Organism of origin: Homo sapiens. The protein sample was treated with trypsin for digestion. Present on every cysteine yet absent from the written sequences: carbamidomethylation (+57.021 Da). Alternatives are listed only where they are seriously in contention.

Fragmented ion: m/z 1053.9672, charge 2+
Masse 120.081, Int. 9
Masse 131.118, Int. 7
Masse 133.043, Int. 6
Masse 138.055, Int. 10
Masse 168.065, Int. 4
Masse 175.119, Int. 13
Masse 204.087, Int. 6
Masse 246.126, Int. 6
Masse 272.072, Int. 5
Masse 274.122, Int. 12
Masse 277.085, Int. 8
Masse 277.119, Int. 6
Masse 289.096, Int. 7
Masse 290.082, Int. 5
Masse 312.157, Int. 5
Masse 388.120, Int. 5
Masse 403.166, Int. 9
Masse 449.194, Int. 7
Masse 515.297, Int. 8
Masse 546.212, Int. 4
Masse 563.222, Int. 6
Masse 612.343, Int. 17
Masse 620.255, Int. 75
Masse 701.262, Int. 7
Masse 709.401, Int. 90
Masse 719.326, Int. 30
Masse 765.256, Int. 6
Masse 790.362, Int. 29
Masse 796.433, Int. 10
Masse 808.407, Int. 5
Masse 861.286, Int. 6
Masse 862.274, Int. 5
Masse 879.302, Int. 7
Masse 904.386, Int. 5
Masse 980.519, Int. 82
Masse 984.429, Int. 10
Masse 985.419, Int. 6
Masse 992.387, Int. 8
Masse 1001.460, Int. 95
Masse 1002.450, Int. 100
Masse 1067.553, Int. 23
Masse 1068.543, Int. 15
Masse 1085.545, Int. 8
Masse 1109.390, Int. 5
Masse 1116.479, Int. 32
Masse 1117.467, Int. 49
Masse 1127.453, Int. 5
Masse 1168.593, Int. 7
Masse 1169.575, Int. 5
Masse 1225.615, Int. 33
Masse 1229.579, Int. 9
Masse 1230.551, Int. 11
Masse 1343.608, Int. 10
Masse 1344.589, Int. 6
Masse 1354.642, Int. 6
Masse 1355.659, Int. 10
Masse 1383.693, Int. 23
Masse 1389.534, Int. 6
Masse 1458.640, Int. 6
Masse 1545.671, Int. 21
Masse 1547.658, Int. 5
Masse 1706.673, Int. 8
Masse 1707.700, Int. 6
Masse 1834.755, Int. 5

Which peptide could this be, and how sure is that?
EAFEEM[Oxidation]EGTSPSSPPPSGVR (0.99)

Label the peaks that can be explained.
y1 +R 175.119 | y5 515.297 | y6 +P 612.343 | y7 +P 709.401 | y8 +S 796.433 | y10 +PS 980.519 | y11 +S 1067.553 | y12 +T 1168.593 | y13 +G 1225.615 | y14 +E 1354.642 | b10-H2O 1109.390 | imm F 120.081